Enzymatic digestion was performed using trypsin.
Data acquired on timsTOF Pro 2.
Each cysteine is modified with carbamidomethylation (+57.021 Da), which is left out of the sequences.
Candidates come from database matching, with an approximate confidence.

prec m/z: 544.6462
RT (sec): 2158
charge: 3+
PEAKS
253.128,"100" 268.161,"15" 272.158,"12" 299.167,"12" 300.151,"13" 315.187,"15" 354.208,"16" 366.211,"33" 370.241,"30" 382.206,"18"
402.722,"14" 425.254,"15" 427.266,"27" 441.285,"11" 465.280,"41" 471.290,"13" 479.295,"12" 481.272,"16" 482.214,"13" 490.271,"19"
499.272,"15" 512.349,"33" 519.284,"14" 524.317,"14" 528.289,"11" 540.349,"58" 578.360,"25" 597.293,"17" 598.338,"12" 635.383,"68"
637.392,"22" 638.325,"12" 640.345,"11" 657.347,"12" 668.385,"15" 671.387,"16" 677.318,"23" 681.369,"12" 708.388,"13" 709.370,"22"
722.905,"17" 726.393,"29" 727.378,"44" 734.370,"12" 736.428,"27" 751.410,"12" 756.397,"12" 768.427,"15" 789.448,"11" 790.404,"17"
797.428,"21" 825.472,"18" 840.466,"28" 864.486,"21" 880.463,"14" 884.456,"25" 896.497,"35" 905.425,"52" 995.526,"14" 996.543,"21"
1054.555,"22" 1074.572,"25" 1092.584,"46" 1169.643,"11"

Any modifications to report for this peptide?
None to report.

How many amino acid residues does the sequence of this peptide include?
16 residues long.

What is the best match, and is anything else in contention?
* VAQKIPMGATGIVIPH	0.99

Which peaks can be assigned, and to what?
y_2 +PH	253.13
y_3 +I	366.21
y_4 +V	465.28
y_5 +I	578.36
y_6 +G	635.38
y_7 +T	736.43
y_9 +GA	864.49
y_10 +M	995.53
y_11 +P	1092.58
b_3 +VAQ	299.17
b_4 +K	427.27
b_5 +I	540.35
b_6 +P	637.39
b_7 +M	768.43
b_8 +G	825.47
b_9 +A	896.50
b_10^2+ +T	499.27
b_11 +G	1054.56
y_8-H2O	789.45
y_11-H2O	1074.57
y_14-NH3^2+	722.91
b_7-NH3	751.41
b_10-H2O^2+	490.27
a_5	512.35
int TGI	272.16
int QKI	370.24

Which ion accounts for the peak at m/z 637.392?
The m/z 637.392 peak is b_6, meaning the first 6 residues (VAQKIP), charge 1+.

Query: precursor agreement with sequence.
The computed m/z is 544.6482; the error is therefore -3.7 ppm.

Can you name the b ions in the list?
b3, b4, b5, b6, b7, b8, b9, b10 and b11.

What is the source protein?
Major capsid protein (14, Q9B0A7), residues 43 to 58.